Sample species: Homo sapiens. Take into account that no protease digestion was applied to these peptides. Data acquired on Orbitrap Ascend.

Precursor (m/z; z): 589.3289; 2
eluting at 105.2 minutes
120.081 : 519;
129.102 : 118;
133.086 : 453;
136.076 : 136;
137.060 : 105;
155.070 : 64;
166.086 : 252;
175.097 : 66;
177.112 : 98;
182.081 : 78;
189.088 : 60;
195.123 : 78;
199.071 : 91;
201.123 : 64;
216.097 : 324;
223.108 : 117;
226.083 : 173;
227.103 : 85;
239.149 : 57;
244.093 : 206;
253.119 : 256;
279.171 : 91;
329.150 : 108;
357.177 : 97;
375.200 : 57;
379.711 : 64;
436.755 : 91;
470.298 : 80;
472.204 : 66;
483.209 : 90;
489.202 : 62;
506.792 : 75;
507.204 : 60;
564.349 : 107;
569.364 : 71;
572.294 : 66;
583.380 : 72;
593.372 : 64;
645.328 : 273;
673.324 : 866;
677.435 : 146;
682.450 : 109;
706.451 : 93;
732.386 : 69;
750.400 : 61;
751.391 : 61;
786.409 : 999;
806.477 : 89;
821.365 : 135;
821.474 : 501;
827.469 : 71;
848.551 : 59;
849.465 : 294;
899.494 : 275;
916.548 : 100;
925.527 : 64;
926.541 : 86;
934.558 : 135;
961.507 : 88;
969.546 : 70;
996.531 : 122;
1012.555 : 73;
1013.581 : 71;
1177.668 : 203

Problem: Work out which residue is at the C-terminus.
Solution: F = phenylalanine.

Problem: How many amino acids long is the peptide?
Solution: It has 10 residues.

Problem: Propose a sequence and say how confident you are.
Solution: NELDLKLVSF [99%]

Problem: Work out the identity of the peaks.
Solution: 120.081 = F immonium; 166.086 = y1; 216.097 = a2; 226.083 = b2-18; 244.093 = b2; 253.119 = y2; 357.177 = b3; 470.298 = int. LDLK; 472.204 = b4; 506.792 = b9^2; 593.372 = y5; 706.451 = y6; 821.474 = y7; 916.548 = y8-18; 925.527 = b8; 934.558 = y8; 1012.555 = b9

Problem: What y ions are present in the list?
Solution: y1, y2, y5, y6, y7 and y8.

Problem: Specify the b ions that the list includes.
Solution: b2, b3, b4, b8 and b9.